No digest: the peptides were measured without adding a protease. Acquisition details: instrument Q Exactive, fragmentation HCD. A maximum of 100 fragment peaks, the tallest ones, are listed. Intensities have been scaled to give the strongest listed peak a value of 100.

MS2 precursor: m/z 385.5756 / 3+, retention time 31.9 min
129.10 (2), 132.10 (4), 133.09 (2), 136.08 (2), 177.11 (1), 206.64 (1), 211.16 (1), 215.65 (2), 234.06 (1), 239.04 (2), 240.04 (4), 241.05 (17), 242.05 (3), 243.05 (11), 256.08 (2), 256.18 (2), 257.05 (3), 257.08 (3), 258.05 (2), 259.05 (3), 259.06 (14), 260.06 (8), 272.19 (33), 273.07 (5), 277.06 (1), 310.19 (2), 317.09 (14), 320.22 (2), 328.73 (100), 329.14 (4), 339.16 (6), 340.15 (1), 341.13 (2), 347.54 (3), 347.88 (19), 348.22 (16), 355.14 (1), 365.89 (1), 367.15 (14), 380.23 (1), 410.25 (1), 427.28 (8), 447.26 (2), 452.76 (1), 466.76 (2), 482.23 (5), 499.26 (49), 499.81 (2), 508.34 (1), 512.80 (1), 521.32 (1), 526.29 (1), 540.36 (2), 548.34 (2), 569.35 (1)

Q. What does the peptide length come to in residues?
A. Residues: 9.

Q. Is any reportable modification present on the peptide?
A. Nope.

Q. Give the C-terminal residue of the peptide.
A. L/I (leucine or isoleucine).

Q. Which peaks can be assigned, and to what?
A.
132.10	y1
256.18	b2
320.22	y5-NH3 2+
328.73	y5 2+
447.26	b7-NH3 2+
482.23	b4-NH3
499.26	b4
499.81	y8 2+
540.36	y4-NH3

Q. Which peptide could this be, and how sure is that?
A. RVQDVRRLL (95%)

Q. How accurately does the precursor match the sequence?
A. Theoretical m/z = 385.5754, thus error = +0.5 ppm.